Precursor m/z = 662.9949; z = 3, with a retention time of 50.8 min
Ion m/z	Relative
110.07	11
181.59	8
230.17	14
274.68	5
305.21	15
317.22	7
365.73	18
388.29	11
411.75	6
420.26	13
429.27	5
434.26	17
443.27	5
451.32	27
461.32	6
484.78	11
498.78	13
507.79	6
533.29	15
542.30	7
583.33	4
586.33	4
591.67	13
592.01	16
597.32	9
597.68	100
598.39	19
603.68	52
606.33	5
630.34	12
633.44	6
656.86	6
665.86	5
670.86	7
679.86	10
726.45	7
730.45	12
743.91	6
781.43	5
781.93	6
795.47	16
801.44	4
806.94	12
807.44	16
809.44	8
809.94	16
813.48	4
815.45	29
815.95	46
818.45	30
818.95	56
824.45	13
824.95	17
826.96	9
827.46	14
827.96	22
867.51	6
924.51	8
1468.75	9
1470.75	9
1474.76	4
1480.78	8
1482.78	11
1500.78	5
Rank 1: (+304.21)-RSLS(+79.97)HES(+79.97)QFK(+304.21) (0.90); else (+304.21)-RS(+79.97)LSHES(+79.97)QFK(+304.21) (0.10)
Calculated mass: 1985.9622 Da
Error: +0.3 ppm
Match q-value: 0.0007
From protein: Basal complex transmembrane protein 2 (PF3D7_0704100, C0H4K4)
Residues: 3338-3347
Protein's organism: Plasmodium falciparum
Neutral mass: 1985.963 Da
Residues whose order the peaks leave open: L3-S7
Matched peaks for the leading candidate: 451.32 = y1, 598.39 = y2, 365.73 = b4-H3PO4^2+, 434.26 = b5-H3PO4^2+, 795.47 = y4-H3PO4, 305.21 = cleaved tag, 498.78 = b6-H3PO4^2+, 630.34 = precursor-H3PO4^3+, 730.45 = b4-H3PO4, 110.07 = H immonium, 924.51 = y5-H3PO4, 726.45 = y3, 461.32 = b1, 633.44 = a3, 867.51 = b5-H3PO4, 274.68 = b2^2+

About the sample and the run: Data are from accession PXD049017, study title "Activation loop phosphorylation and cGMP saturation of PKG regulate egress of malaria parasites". The specimen is from Plasmodium falciparum 3D7. The peptides come from proteins digested with trypsin. The measurements used Orbitrap Eclipse as the mass spectrometer and HCD for fragmentation.